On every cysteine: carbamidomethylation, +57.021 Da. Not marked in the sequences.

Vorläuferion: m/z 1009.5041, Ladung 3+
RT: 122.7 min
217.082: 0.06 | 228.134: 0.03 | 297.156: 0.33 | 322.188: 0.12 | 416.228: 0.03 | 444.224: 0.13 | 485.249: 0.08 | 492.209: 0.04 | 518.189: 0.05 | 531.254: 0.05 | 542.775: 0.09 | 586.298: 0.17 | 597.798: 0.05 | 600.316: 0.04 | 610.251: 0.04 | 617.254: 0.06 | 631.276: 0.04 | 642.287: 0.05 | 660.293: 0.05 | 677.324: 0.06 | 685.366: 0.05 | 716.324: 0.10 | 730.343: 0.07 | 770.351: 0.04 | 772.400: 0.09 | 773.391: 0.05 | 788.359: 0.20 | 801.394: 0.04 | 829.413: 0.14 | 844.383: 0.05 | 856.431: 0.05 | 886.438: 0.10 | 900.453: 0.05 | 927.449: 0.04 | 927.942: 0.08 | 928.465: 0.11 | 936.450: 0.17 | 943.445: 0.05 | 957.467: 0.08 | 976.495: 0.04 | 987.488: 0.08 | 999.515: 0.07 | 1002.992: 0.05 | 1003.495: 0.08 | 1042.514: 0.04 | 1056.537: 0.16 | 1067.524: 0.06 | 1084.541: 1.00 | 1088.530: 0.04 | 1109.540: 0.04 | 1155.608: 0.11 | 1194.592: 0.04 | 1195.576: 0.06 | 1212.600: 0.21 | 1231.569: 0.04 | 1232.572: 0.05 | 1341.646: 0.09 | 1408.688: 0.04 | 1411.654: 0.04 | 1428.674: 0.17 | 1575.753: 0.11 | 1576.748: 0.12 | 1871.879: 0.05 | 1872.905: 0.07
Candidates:
1. VVLDECIVAGVPAQFSEQPTNSVTYFR [firm]
Mods: only the fixed ones; Molecular formula: C135H208N34O43S; Theoretical neutral mass: 3025.4855 Da; Precursor error: +1.6 ppm; Matched intensity: 74%; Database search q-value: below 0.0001; From protein: Presequence protease, mitochondrial (NEMVEDRAFT_v1g88690, A7RPA0); Organism: Nematostella vectensis; Residues the ladder does not order: V1-C6, V8-A9, P12-Q14, F26-R27
Ions assigned:
| m/z | ion |
|---|---|
| 1084.541 | y9 |
| 297.156 | internal-PAQ |
| 1212.600 | y10 |
| 936.450 | y16 2+ |
| 586.298 | y4 |
| 1428.674 | y12 |
| 1056.537 | b10 |
| 829.413 | b7 |
| 444.224 | internal-CIVA |
| 322.188 | y2 |
| 1576.748 | y13 isotope |
| 1155.608 | b11 |
| 1575.753 | y13 |
| 886.438 | y7 |
| 716.324 | b6 |
| 542.775 | y9 2+ |
| 772.400 | y6 |
| 1341.646 | y11 |
| 1003.495 | precursor-H2O 3+ |
| 987.488 | y8 |
| 485.249 | y3 |
| 927.942 | y16-NH3 2+ |
| 999.515 | b9 |
| 217.082 | internal-SE |
| 1195.576 | y10-NH3 |
| 1067.524 | y9-NH3 |
| 597.798 | y10-H2O 2+ |
| 685.366 | y5 |
| 518.189 | internal-LDEC |
| 1871.879 | y16 |
| 531.254 | internal-PAQFS |
| 1411.654 | y12-NH3 |
| 927.449 | y16-H2O 2+ |
| 492.209 | internal-QFSE |
| 1194.592 | y10-H2O |
| 228.134 | internal-VAG |

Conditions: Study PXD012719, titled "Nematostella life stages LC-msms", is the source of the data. The sample is from Nematostella vectensis. Proteins were digested with trypsin. Note that the data were acquired on Q Exactive with HCD fragmentation.